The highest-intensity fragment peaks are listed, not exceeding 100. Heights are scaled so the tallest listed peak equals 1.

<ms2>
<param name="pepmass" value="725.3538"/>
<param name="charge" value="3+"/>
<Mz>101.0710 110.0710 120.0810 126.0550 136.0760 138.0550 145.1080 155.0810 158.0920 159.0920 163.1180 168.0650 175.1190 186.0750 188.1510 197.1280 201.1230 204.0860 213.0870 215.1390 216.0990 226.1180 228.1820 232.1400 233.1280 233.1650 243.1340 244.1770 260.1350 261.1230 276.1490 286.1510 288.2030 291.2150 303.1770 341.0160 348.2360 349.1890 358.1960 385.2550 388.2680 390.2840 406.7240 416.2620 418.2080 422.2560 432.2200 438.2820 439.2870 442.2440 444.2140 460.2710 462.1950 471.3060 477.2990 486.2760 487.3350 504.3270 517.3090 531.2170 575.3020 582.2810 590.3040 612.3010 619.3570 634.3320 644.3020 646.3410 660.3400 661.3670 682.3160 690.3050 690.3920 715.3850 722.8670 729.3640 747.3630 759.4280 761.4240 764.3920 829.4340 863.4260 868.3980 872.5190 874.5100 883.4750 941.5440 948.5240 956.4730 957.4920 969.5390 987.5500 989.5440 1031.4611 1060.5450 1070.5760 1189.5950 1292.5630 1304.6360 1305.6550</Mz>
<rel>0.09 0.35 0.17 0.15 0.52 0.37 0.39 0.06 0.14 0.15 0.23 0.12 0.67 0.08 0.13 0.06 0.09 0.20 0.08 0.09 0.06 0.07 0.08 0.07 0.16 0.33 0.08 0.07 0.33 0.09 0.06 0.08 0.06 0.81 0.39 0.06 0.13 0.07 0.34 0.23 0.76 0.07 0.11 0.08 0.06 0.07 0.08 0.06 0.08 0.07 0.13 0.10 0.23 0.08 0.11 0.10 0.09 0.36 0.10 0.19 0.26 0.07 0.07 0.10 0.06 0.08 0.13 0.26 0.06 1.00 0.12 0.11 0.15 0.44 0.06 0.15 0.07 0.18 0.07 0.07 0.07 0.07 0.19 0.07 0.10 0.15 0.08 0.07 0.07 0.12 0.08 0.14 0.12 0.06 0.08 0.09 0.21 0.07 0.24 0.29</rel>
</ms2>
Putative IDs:
#1 (itraq4)-REGIDPAPYYWYTDQR | 99%
Mods: an iTRAQ 4-plex tag on the N-terminus; Monoisotopic mass: 2173.0351 Da; Precursor error: +2.1 ppm; Backbone bonds with an ion: 9 of 15; Protein: Asparagine--tRNA ligase, cytoplasmic (Nars1, Q8BP47); Measured neutral mass: 2173.040 Da; Residues the ladder does not order: R1-D5, P8-Y9, Y12-T13
Fragment ions:
175.1190	y1
303.1770	y2
418.2080	y3
682.3160	y5
868.3980	y6
1031.4611	y7
715.3850	b5
358.1960	b5^2+
406.7240	b6^2+
883.4750	b7
442.2440	b7^2+
158.0920	y1-NH3
286.1510	y2-NH3
349.1890	b5-H2O^2+
101.0710	imm Q
136.0760	imm Y
159.0920	imm W
145.1080	whole tag

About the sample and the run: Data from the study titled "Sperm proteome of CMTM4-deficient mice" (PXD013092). The biological material was derived from Mus musculus. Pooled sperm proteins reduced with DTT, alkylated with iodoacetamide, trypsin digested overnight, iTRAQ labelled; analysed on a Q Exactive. The proteins underwent trypsin digestion. Spectra were acquired on Q Exactive.